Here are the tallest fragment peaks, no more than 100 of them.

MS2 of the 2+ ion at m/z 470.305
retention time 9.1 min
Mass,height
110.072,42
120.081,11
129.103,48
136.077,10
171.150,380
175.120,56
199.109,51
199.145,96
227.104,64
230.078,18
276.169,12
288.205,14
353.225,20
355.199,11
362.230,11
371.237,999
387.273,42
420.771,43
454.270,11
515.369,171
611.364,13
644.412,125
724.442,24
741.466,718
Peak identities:
175.120	y1
288.205	y2
387.273	y3
515.369	y4
644.412	y5
741.466	y6
371.237	y6^2+
420.771	y7^2+
199.145	b2
724.442	y6-17
362.230	y6-18^2+
171.150	a2
199.109	internal PE-28
227.104	internal PE
355.199	internal PEK
454.270	internal VPEK
Likeliest peptide: VVPEKVLR
Estimated confidence: almost certain, 99%
PTMs: none; Matched intensity: 94%; Backbone bonds with an ion: 7 of 7; Protein's organism: Acididesulfobacillus acetoxydans; Order not fixed by the main ion series: none

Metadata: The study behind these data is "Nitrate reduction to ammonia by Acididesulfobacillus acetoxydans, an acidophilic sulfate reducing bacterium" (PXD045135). Source species: Acididesulfobacillus acetoxydans. Digest: trypsin. Instrument and fragmentation method: Orbitrap Exploris 480, HCD.